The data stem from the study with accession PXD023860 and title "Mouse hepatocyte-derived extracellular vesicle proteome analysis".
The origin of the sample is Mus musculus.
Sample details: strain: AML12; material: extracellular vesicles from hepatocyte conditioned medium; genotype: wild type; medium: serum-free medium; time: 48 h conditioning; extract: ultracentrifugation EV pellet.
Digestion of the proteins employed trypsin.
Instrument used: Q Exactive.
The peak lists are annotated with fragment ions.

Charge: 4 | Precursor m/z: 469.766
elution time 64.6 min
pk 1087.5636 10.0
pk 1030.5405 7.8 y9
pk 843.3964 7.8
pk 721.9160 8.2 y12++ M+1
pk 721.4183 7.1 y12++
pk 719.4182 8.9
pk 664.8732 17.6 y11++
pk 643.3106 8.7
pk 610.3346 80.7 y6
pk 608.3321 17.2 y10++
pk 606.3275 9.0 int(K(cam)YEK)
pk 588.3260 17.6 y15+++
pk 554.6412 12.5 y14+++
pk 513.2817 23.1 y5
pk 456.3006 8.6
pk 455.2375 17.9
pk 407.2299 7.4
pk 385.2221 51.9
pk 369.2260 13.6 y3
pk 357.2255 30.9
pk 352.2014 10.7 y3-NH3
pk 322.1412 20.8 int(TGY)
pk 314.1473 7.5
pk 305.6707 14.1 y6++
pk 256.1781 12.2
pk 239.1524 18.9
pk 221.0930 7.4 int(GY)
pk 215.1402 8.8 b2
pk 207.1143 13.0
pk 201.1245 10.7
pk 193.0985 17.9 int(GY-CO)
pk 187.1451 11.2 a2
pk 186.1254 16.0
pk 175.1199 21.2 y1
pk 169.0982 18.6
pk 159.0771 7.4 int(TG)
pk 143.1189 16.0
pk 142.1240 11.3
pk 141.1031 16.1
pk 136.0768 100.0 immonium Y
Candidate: ITGYIIK(cam)YEKPGSPPR
Conf.: unlikely
Other contenders: ITGYIIKYEK(cam)PGSPPR [unlikely]; ITGYIIKYE(cam)KPGSPPR [unlikely]
Same sequence; the site is what is uncertain.
Observed mass: 1875.035 Da